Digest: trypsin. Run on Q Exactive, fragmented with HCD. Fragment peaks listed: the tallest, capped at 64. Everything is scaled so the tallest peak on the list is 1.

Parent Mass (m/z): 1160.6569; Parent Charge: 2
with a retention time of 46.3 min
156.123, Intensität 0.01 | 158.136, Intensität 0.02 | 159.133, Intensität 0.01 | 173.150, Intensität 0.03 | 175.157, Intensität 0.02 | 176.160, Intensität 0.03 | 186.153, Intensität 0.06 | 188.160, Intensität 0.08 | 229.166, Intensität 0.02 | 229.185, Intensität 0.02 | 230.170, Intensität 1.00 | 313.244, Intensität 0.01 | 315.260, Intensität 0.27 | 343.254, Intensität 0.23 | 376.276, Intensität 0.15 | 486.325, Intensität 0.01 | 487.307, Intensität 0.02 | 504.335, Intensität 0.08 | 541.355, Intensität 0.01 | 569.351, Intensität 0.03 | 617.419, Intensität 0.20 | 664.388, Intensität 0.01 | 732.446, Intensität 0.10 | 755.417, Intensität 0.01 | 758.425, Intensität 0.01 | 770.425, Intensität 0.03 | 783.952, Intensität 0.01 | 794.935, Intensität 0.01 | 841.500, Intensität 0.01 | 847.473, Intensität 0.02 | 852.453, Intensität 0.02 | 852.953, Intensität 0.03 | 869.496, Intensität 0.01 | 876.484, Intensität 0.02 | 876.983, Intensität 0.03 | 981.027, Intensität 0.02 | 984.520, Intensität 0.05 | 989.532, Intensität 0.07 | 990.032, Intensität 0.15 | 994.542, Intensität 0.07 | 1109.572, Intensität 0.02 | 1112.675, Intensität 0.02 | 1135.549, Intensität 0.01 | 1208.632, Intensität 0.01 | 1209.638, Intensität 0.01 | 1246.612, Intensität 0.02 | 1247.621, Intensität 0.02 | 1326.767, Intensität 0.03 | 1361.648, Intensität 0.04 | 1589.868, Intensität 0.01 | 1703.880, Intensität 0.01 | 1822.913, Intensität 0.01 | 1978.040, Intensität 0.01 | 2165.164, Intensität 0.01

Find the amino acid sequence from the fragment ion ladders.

Converting the precursor at m/z 1160.6569 (2+) to neutral mass gives 2319.299 Da.

y series read C-terminus first; origin at water plus a proton (19.018):
y1 376.276: +357.258 = K(+229.16)
y2 504.335: +128.059 = Q
y3 617.419: +113.084 = L/I
y4 732.446: +115.027 = D
y5 847.473: +115.027 = D
y6 994.542: +147.069 = F
y7 1109.572: +115.030 = D
y8 1208.632: +99.060 = V
y ion 1978.040: +769.408 = a gap of unknown composition
The gap from the last y ion to the whole peptide (MH+) is 342.27, which corresponds to L/I with the terminal +229.16

Series: b; read from: N-terminus; start: a proton (1.007):
b1 343.254: +342.247 = L/I with the terminal +229.16
b3 569.351: +226.097 = a gap that may be E + P (this step gives no order)
b ion 755.417: +186.066 = a gap that may be W, or A + D, or E + G (this step gives no order)
b ion 1112.675: +357.258 = K(+229.16)
b ion 1326.767: +214.092 = a gap that may be D + V (this step gives no order)
b ion 1703.880: +377.113 = a gap of unknown composition
Taking water and the last b ion from MH+ leaves 598.42 = a gap of unknown composition

From these steps alone: (tmt)-L<226.097><186.066>K(tmt)VDFDDLQK(tmt). I and L are not distinguished.

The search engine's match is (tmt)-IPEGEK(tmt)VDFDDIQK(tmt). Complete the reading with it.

The gap of 226.097 is PE, calculated 226.095.
The gap of 186.066 is GE, calculated 186.064.
The whole peptide comes to 2319.293 Da, against 2319.299 measured.

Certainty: 99%
Peaks accounted for: y1 at 376.276, y2 at 504.335, y3 at 617.419, y4 at 732.446, y5 at 847.473, y6 at 994.542, y7 at 1109.572, y8 at 1208.632, y11^2 at 876.484, y13 at 1978.040, y13^2 at 989.532, b1 at 343.254, b3 at 569.351, b5 at 755.417, b6 at 1112.675, b8 at 1326.767, b10^2 at 794.935, b11 at 1703.880, b11^2 at 852.453, y2-18 at 486.325, y2-17 at 487.307, y13-17^2 at 981.027, a1 at 315.260, a3 at 541.355, PEGEK(tmt) internal at 770.425, PEGEK(tmt)V internal at 869.496, tag ion at 230.170, b11^2+i at 852.953, y11^2+i at 876.983, y13^2+i at 990.032, y8+i at 1209.638